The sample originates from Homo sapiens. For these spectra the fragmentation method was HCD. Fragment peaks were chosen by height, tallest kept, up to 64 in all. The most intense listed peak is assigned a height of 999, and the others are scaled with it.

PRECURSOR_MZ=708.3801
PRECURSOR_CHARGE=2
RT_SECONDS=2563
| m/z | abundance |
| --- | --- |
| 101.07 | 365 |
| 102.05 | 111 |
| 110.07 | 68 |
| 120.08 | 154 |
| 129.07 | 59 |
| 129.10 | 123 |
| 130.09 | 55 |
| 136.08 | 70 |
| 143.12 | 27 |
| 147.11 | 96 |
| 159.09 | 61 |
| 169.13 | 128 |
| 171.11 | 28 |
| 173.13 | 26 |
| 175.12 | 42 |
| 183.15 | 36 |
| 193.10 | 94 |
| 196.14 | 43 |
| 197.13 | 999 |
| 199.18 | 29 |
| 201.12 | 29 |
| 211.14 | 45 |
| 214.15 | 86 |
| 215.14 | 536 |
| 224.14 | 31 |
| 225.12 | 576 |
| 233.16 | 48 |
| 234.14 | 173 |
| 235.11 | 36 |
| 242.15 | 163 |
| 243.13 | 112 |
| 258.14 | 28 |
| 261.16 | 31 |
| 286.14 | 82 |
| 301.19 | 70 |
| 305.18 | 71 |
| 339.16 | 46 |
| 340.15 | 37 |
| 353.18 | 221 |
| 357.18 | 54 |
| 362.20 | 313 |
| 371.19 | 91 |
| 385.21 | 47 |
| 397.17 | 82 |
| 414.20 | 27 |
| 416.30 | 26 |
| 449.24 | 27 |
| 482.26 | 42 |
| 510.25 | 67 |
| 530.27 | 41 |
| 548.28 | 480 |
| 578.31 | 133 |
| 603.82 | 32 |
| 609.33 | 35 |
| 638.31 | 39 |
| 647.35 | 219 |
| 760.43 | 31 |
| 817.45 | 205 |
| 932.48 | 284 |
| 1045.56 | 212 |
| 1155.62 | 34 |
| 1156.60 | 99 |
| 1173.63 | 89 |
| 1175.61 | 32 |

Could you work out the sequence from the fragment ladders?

The precursor ion (m/z 708.3801, charge 2+) has a neutral mass of 1414.746 Da.

y series, C-terminal residue first, counted from water plus a proton (19.018):
y1 147.11: +128.09 = K
y2 234.14: +87.03 = S
y3 305.18: +71.04 = A
y4 362.20: +57.02 = G
y5 548.28: +186.08 = W
y6 647.35: +99.07 = V
y7 760.43: +113.08 = L/I
y8 817.45: +57.02 = G
y9 932.48: +115.03 = D
y10 1045.56: +113.08 = L/I
y11 1173.63: +128.07 = Q
Last y -> MH+ (whole peptide): 242.12 = a gap that could be E + L/I, or K + N

With a proton (1.007) as the starting point, the b ladder from the N-terminus reads:
b2 243.13: +242.12 = a gap that could be E + L/I, or K + N
b3 371.19: +128.06 = Q

These singly charged ions give only part of the sequence: [242.12]QLDGLVWGASK. Read L as L or I.

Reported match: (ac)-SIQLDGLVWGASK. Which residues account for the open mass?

242.12 Da is (ac)-SI, whose residues add up to 242.127.
Peptide mass: 1414.746 Da (calculated).

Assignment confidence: high, 99%
Identified fragments: y1 (147.11), y2 (234.14), y3 (305.18), y4 (362.20), y5 (548.28), y6 (647.35), y7 (760.43), y8 (817.45), y9 (932.48), y10 (1045.56), y11 (1173.63), b2 (243.13), b3 (371.19), y1-H2O (129.10), y1-NH3 (130.09), y5-H2O (530.27), y11-H2O (1155.62), y11-NH3 (1156.60), y11-H2O 2+ (578.31), b2-H2O (225.12), b3-H2O (353.18), b6-H2O (638.31), a1 (102.05), a2 (215.14), internal GA (129.07), internal GL-CO (143.12), internal GL (171.11), internal IQ-CO (214.15), internal IQ (242.15), internal LDG (286.14), internal QLD (357.18), internal DGLV (385.21), imm. Q (101.07), imm. W (159.09)